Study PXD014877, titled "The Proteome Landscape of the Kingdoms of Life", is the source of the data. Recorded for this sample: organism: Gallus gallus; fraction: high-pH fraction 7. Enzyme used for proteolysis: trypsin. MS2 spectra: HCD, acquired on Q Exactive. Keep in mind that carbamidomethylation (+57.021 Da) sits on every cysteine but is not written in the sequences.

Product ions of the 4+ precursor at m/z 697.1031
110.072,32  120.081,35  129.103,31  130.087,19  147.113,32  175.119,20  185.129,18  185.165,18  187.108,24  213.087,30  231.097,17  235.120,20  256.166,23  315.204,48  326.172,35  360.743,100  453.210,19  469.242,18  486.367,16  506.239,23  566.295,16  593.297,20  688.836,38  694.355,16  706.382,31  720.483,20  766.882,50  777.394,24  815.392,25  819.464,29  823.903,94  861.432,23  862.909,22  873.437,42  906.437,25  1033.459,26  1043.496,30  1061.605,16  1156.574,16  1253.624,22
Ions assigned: 110.07 imm(H), 120.08 imm(F), 129.10 y1-H2O, 130.09 y1-NH3, 147.11 y1, 187.11 a2, 326.17 internal-VPE, 360.74 y6++, 453.21 b4, 486.37 y4, 506.24 internal-PDHGV, 566.30 b5, 694.36 b6, 720.48 y6, 862.91 b15++, 1061.61 y9
First choice: DVTHIQFTSW[Trp->Kynurenin]PDHGVPEDPHLLLK 35%; else other 65%
Measured neutral mass: 2784.383 Da